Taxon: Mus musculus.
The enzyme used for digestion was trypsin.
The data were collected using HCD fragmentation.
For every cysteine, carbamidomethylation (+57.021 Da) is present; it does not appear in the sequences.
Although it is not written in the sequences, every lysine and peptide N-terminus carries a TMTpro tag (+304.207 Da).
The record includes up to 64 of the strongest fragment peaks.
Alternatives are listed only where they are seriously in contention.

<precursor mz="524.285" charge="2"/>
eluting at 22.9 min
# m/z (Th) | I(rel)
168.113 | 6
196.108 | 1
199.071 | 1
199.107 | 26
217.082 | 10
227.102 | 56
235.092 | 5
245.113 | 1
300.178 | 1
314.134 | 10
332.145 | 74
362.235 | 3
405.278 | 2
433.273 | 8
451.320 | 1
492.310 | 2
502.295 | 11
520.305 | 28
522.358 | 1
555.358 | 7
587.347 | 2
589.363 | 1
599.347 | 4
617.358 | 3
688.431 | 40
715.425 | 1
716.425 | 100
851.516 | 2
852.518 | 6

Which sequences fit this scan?
1) GASPVPES	99%

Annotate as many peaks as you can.
  199.11 int. PE-CO
  217.08 y2-H2O
  227.10 int. PE
  235.09 y2
  314.13 y3-H2O
  332.15 y3
  362.24 b1
  405.28 a2
  433.27 b2
  492.31 a3
  502.30 b3-H2O
  520.31 b3
  589.36 a4
  599.35 b4-H2O
  617.36 b4
  688.43 a5
  716.43 b5

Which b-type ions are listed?
b1, b2, b3, b4 and b5.

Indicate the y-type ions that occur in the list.
y2 and y3.

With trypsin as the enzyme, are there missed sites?
Count: 0.

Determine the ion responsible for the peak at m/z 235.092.
The ion observed at m/z 235.092 is y2. It represents the last 2 residues (ES), charge 1+.